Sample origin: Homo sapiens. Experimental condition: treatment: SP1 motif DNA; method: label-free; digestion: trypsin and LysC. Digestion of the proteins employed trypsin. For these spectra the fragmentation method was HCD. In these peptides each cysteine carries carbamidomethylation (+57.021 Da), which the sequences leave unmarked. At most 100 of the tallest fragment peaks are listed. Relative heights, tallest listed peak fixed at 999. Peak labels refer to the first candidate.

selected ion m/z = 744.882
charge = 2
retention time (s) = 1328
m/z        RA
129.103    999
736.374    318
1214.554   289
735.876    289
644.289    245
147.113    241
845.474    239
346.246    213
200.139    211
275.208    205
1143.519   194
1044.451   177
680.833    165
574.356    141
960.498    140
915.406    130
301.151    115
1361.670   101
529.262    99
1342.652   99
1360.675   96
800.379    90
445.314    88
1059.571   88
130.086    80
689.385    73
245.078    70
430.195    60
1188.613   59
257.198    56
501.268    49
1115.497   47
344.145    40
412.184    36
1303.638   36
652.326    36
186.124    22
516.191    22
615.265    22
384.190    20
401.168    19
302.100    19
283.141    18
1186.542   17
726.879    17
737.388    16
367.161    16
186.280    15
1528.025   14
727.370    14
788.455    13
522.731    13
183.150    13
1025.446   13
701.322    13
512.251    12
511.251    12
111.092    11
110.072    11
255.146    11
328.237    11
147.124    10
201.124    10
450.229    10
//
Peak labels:
mz,ion
129.103,y1-H2O
130.086,y1-NH3
147.113,y1
186.124,b2
200.139,int(AK)
245.078,int(DE)
257.198,y2-H2O
275.208,y2
283.141,b3-H2O
301.151,b3
302.100,int(GDE)
328.237,y3-H2O
344.145,int(DEV)
346.246,y3
401.168,int(GDEV)
412.184,b4-H2O
430.195,b4
445.314,y4
501.268,a5
511.251,b5-H2O
522.731,b10++
529.262,b5
574.356,y5
644.289,b6
652.326,y12++
680.833,y13++
689.385,y6
735.876,p-H2O++
736.374,p-NH3++
788.455,y7
800.379,b8
845.474,y8
915.406,b9
960.498,y9
1044.451,b10
1059.571,y10
1143.519,b11
1188.613,y11
1214.554,b12
1303.638,y12
1342.652,b13
Putative IDs:
- KGDEVDGVDEVAKK (almost certain, 99%)
Formula: C62H105N17O25; Calculated mass: 1487.7468 Da; Intensity explained: 91%; Observed mass: 1487.749 Da; Order taken from the database: none